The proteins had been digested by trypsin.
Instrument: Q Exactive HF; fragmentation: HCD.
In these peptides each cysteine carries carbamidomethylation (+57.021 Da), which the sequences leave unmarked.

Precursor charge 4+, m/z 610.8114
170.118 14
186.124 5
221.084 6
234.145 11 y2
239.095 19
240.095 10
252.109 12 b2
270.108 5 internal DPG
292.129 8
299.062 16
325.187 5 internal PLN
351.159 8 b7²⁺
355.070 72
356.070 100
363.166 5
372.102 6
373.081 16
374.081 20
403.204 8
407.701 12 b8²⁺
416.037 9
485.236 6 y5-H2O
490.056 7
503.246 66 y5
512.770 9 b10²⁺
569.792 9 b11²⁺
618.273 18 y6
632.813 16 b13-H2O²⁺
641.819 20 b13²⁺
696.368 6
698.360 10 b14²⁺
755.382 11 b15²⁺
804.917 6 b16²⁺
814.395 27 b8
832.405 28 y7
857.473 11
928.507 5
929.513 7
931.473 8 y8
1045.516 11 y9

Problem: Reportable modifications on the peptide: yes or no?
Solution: Yes. To report: hydroxyisobutyrylation on K17.

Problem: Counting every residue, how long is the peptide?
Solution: Residues: 23.

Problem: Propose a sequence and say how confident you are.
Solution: NHASPHGIPLNSGLNVK(+86.04)DPGDSK (90%)